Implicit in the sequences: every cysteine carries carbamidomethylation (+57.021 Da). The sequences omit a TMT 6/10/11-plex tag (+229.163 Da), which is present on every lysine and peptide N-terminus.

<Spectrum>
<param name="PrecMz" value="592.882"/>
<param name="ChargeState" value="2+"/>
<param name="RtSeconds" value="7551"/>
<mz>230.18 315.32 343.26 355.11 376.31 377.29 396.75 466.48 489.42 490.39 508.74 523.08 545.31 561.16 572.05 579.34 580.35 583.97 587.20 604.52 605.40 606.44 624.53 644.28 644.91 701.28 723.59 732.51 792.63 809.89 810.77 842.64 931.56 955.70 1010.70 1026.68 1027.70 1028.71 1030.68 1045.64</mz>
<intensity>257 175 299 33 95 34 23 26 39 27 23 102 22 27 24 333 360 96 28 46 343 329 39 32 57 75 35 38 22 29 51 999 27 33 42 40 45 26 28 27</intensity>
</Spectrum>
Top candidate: IPAIVSLSR
Match probability: 98%
Mods: only the fixed ones
Elemental formula: C51[13C]4H98N13[15N]O14
Theoretical neutral mass: 1183.7491 Da
Matched intensity: 39%
Species: Homo sapiens
Precursor neutral mass: 1183.749 Da
Residues the ladder does not order: P2-I4, S6-S8
Ions assigned: y8 842.64, b1 343.26, b4 624.53, b5 723.59, b8 1010.70, b6-18 792.63, a1 315.32, p-18(2+) 583.97

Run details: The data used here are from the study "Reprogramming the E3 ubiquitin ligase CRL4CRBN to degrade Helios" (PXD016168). The material is from Homo sapiens. The sample: run type: fraction series; strain: Jurkat; material: cells; health: T-cell acute lymphoblastic leukemia cell line; time: 4 hours; tmt channels: vehicle (DMSO) x3, ALV1 1 µM, ALV2 1 µM; fraction: 18. Protease used: trypsin. These are CID spectra acquired on Orbitrap Fusion Lumos. The fragment scans are low resolution (about ±0.5 m/z).